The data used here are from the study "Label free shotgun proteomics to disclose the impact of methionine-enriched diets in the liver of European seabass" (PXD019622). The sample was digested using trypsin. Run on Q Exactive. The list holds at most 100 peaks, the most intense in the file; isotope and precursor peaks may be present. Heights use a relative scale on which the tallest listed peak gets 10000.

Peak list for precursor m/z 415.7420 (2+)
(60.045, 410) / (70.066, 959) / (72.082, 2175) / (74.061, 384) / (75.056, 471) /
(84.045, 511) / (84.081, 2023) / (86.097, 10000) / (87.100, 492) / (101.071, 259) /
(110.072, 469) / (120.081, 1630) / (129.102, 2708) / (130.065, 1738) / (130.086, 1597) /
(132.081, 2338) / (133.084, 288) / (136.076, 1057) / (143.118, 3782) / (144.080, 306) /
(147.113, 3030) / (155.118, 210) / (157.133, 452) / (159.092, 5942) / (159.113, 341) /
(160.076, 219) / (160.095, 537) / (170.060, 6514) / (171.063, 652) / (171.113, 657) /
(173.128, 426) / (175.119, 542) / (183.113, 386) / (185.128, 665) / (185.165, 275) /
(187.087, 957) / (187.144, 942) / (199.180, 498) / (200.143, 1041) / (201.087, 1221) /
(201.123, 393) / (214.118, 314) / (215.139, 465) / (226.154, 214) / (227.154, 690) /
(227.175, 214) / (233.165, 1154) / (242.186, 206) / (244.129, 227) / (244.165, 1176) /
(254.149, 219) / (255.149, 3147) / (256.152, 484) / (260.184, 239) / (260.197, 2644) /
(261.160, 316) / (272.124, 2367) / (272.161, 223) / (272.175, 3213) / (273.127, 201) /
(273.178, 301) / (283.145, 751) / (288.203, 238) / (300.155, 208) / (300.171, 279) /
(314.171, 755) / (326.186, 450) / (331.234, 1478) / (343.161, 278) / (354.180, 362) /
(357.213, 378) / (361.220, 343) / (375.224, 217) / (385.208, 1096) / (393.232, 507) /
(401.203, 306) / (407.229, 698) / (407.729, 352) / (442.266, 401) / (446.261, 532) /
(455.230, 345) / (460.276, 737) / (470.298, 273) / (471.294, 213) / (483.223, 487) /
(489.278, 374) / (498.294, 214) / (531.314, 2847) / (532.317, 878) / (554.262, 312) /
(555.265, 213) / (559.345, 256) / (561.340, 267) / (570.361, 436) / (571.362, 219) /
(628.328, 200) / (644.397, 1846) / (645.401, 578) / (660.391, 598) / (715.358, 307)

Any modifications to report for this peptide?
No, none.

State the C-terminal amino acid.
Lysine [K].

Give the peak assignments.
86.097: immonium L/I
159.092: immonium W
272.175: a2
147.113: y1
531.314: y5
129.102: y1-H2O
260.197: y2
272.124: internal AEA
84.081: immonium K-NH3
644.397: y6
130.086: y1-NH3
331.234: y3
385.208: internal LAEA
532.317: y5 isotope
314.171: internal LAE
460.276: y4
407.229: precursor-NH3^2+
645.401: y6 isotope
160.095: immonium W isotope
84.045: immonium E-H2O
87.100: immonium L/I isotope
442.266: y4-H2O
407.729: precursor-NH3^2+ isotope
273.178: a2 isotope
300.171: b2
242.186: y2-H2O
273.127: internal AEA isotope

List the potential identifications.
WLAEALK, 99%